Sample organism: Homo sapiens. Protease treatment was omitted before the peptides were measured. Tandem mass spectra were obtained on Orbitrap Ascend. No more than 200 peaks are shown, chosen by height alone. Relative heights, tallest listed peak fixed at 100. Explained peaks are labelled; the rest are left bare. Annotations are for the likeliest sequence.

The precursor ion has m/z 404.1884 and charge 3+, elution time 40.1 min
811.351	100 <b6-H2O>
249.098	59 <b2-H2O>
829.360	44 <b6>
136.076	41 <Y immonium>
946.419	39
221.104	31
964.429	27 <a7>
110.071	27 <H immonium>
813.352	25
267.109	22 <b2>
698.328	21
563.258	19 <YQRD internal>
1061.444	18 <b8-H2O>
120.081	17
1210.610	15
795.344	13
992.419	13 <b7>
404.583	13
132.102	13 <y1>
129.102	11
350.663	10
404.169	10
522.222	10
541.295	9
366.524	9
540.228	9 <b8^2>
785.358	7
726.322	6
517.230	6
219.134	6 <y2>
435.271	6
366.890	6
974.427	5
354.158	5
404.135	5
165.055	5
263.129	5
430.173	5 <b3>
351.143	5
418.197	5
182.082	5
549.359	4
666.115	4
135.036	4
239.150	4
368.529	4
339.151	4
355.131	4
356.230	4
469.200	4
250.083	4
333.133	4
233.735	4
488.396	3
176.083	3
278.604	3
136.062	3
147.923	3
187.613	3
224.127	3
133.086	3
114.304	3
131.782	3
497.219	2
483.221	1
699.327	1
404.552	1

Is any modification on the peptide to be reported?
No modifications to list.

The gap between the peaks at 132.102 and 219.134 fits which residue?
Gap of 87.032 observed, consistent with residue mass 87.032 for serine (S).

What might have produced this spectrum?
EHYQRDYSL
Confidence: very high, 99%
Could also be: none found

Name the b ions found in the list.
b2, b3, b6, b7 and b8.

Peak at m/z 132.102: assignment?
Peak at m/z 132.102, assigned y1: the last residue (L), charge 1+.

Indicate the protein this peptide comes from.
Transmembrane and coiled-coil domains protein 1 (TMCC1, O94876), residues 485 to 493.